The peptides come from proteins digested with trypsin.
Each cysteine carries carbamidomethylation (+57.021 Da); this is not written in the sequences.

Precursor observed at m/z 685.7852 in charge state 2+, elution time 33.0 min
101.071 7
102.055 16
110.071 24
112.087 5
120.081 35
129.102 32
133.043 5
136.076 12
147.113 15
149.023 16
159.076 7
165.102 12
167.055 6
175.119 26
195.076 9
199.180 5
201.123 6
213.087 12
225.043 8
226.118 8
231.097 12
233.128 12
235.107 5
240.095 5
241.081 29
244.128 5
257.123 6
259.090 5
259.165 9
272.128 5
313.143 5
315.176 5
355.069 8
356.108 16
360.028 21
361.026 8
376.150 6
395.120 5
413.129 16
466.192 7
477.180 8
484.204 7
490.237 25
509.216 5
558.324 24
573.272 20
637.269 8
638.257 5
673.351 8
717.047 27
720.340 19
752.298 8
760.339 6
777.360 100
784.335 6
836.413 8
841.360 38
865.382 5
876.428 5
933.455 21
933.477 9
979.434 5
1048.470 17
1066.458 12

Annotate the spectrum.
102.055	a1
112.087	imm. R-NH3
120.081	imm. F
175.119	y1
231.097	a2
241.081	b2-H2O
259.090	b2
356.108	b3-H2O
413.129	b4-H2O
490.237	y5
573.272	y6-CH4SO
637.269	y6
720.340	y7-CH4SO
777.360	y8-CH4SO
784.335	y7
841.360	y8
876.428	y9-CH4SO
933.455	y10-CH4SO
979.434	y10-H2O
1048.470	y11-CH4SO

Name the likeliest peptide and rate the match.
EEDGVGFM[Oxidation]GGSNR (secure)